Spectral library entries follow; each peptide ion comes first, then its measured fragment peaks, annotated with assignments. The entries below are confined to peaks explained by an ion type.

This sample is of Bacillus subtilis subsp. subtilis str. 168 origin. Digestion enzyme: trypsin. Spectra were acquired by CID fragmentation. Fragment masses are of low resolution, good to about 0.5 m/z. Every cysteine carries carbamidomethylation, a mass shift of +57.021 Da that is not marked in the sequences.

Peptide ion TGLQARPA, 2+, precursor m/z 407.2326
187.06, 0.05 y2
272.06, 0.05 b3
328.18, 0.11 y6^2+
343.21, 0.04 y3
356.83, 1.00 y7^2+
400.23, 0.03 b4
414.22, 0.10 y4
471.31, 0.02 b5
542.30, 0.15 y5
627.36, 0.08 b6
695.38, 0.07 y7-NH3
712.43, 0.02 y7
How sure: 99%

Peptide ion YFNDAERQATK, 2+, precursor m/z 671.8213
283.13, 0.36 a2
540.26, 0.22 b4
603.44, 0.40 y5
662.75, 1.00 precursor-H2O^2+
785.62, 0.15 y7-H2O
803.48, 0.40 y7
804.52, 0.20 y7 M+1
918.52, 0.16 y8
1032.62, 0.32 y9
1033.53, 0.17 y9 M+1
1095.65, 0.38 b9
1096.55, 0.14 b9 M+1
1196.71, 0.23 b10
1197.70, 0.18 b10 M+1
How sure: 99%

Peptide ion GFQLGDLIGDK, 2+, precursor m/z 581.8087
177.14, 0.04 a2
205.03, 0.05 b2
319.17, 0.23 y3
333.14, 0.25 b3
418.32, 0.04 a4
432.27, 0.08 y4
446.24, 0.26 b4
470.92, 0.23 y9-H2O^2+
479.81, 0.41 y9^2+
486.39, 0.03 b5-NH3
503.34, 0.06 b5
545.31, 0.04 y5
572.88, 0.28 precursor-H2O^2+
618.38, 0.02 b6
660.42, 0.13 y6
713.41, 0.02 b7-H2O
717.45, 1.00 y7
718.49, 0.02 y7 M+1
731.37, 0.06 b7
830.53, 0.55 y8
831.43, 0.02 y8 M+1
844.50, 0.23 b8
901.57, 0.03 b9
941.54, 0.04 y9-NH3
958.58, 0.09 y9
How sure: 99%